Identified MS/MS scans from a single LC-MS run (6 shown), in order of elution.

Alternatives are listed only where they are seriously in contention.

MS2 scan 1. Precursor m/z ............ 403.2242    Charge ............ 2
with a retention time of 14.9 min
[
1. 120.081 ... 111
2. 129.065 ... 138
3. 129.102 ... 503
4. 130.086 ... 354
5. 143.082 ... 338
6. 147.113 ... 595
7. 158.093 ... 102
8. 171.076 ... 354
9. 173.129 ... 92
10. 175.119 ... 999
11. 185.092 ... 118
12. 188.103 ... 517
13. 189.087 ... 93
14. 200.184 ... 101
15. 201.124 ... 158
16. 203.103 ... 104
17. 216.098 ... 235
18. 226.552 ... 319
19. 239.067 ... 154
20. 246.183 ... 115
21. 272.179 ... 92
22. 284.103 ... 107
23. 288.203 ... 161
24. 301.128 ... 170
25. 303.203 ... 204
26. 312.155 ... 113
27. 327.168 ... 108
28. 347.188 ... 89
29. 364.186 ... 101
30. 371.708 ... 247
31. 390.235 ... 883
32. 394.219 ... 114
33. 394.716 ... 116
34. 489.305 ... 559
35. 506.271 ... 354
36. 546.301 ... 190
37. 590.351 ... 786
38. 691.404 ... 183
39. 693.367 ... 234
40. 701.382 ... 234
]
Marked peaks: [(129.102, "y1-H2O"), (130.086, "y1-NH3"), (147.113, "y1"), (173.129, "int. TV-CO"), (185.092, "int. TT-H2O"), (188.103, "a2"), (201.124, "int. TV"), (203.103, "int. TT"), (216.098, "b2"), (246.183, "y2"), (303.203, "y3"), (390.235, "y4"), (394.219, "p-H2O 2+"), (394.716, "p-NH3 2+"), (489.305, "y5"), (590.351, "y6"), (691.404, "y7")]
Proposed peptides:
#1 NTTVSGVK [99%]
Modified residues: none; Matched intensity: 53%; Order taken from the database: none

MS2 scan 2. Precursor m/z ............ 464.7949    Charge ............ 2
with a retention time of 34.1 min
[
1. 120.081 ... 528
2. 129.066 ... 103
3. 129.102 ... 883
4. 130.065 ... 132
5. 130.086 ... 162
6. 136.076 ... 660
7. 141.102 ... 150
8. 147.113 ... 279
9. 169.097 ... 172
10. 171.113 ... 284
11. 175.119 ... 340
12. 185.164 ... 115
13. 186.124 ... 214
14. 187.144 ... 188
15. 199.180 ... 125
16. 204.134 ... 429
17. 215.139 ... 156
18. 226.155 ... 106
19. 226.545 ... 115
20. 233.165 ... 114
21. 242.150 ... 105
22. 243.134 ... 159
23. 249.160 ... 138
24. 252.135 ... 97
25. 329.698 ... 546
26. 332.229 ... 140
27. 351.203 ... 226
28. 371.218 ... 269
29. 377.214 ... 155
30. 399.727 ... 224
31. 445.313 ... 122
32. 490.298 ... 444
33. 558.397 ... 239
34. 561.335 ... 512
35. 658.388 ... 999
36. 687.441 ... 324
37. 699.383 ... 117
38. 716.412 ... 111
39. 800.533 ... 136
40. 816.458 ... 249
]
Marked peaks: [(129.066, "b2"), (129.102, "y1-H2O"), (130.086, "y1-NH3"), (147.113, "y1"), (242.150, "b3"), (332.229, "y3"), (445.313, "y4"), (558.397, "y5"), (687.441, "y6")]
Proposed peptides:
#1 GALELIGKK [95%]
Modified residues: none; Matched intensity: 22%; Order taken from the database: G1-A2, G7-K8
Likely interfering peptide: LGTPALTTR, 2+, precursor 465.27. Ions: b2 171.113, y1 175.119, y3 377.214, y4 490.298, y5 561.335, y6 658.388, y8 816.458

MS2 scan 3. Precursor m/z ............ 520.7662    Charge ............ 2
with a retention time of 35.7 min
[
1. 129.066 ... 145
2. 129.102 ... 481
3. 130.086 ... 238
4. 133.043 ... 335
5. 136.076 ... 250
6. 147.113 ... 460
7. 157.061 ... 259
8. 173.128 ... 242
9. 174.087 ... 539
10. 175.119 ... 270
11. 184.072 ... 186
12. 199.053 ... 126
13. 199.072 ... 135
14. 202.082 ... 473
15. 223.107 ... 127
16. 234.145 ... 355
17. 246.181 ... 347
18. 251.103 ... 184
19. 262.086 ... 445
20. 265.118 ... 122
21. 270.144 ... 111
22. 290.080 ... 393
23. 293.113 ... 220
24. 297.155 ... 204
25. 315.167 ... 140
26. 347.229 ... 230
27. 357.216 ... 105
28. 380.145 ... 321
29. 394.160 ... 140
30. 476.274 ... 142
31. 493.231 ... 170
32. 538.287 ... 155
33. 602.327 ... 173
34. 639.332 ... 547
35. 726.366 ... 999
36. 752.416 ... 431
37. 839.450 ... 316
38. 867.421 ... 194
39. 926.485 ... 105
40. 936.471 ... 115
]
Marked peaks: [(129.102, "y1-H2O"), (130.086, "y1-NH3"), (136.076, "Imm-Y"), (147.113, "y1"), (174.087, "a2"), (184.072, "b2-H2O"), (202.082, "b2"), (223.107, "int. SY-CO"), (234.145, "y2"), (251.103, "int. SY"), (265.118, "int. YE-CO"), (293.113, "int. YE"), (297.155, "b3-H2O"), (315.167, "b3"), (347.229, "y3"), (380.145, "int. SYE"), (476.274, "y4"), (493.231, "int. ISYE"), (639.332, "y5"), (726.366, "y6"), (839.450, "y7"), (926.485, "y8")]
Proposed peptides:
#1 NSISYELSK [99%]
Modified residues: none; Matched intensity: 62%; Order taken from the database: none

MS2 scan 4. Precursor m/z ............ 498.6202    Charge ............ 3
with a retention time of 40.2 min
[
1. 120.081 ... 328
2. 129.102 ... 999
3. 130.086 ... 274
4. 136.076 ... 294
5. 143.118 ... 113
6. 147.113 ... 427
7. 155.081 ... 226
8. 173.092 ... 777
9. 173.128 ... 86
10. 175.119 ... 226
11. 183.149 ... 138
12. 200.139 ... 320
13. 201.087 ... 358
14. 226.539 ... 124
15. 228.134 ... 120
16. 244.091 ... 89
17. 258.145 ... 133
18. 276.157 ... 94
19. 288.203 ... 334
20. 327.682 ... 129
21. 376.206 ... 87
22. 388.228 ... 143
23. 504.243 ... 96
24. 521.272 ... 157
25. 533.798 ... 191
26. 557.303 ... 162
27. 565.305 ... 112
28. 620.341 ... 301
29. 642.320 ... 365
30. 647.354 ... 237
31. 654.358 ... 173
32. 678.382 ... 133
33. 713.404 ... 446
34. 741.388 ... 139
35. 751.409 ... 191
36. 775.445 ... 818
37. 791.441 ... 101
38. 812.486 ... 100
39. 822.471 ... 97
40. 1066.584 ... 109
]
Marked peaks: [(120.081, "Imm-F"), (129.102, "y1-H2O"), (130.086, "y1-NH3"), (136.076, "Imm-Y"), (147.113, "y1"), (388.228, "y6 2+"), (504.243, "b4-NH3"), (521.272, "b4"), (565.305, "y4"), (620.341, "b5"), (775.445, "y6")]
Proposed peptides:
#1 KTYQVVPIDRFK [99%]
Modified residues: none; Matched intensity: 41%; Order taken from the database: K1-Q4, P7-I8, D9-F11

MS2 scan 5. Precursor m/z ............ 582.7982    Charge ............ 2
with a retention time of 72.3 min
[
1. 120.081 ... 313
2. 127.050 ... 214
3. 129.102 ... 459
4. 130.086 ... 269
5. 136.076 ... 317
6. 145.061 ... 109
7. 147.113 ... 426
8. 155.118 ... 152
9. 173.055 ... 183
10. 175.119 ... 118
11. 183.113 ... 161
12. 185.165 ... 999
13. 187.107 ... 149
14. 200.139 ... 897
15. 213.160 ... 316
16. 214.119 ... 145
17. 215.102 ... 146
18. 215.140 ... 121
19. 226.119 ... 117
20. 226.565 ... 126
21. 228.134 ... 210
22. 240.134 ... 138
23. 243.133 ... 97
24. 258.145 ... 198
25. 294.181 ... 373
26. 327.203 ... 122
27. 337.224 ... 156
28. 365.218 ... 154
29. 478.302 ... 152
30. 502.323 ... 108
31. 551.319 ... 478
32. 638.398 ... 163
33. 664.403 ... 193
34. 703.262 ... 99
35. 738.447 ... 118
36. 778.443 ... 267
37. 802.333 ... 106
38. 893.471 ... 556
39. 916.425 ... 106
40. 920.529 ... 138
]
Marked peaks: [(120.081, "Imm-F"), (129.102, "y1-H2O"), (130.086, "y1-NH3"), (145.061, "a2"), (147.113, "y1"), (173.055, "b2"), (240.134, "int. LGS-H2O"), (258.145, "int. LGS"), (294.181, "y2"), (551.319, "y5"), (664.403, "y6"), (778.443, "y7"), (893.471, "y8")]
Proposed peptides:
#1 GDVDNLGSIFK [99%]
Modified residues: none; Matched intensity: 41%; Order taken from the database: G1-D2, G7-I9

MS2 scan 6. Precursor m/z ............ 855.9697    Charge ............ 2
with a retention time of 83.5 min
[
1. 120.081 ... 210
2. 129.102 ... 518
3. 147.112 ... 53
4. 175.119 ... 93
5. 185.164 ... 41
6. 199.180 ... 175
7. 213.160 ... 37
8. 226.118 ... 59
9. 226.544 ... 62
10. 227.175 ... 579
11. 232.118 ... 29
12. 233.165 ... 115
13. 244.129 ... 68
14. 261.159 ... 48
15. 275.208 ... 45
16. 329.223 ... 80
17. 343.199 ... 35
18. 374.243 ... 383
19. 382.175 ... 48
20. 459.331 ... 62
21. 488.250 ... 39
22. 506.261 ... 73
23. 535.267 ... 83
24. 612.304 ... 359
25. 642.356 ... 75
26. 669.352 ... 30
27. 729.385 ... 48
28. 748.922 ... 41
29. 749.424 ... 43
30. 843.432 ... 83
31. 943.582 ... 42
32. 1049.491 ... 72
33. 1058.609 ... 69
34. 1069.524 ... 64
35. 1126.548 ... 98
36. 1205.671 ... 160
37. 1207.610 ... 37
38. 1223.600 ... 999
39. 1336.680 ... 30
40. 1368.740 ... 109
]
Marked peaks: [(120.081, "Imm-F"), (129.102, "y1-H2O"), (147.112, "y1"), (275.208, "y2"), (343.199, "b3"), (459.331, "y4"), (488.250, "b4-H2O"), (506.261, "b4"), (748.922, "y12 2+"), (749.424, "y12 2+ isotope"), (943.582, "y8"), (1058.609, "y9"), (1205.671, "y10"), (1368.740, "y11")]
Proposed peptides:
#1 VDKYFDEILEALKK [99%]
Modified residues: none; Matched intensity: 28%; Order taken from the database: V1-D2, E7-E10, A11-L12

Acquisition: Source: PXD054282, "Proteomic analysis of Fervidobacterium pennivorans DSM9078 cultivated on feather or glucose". The sample was sourced from Fervidobacterium pennivorans DSM 9078. Experimental condition: strain: DSM 9078; genome: CP003260. Protein cleavage by trypsin. Source instrument: Orbitrap Exploris 480.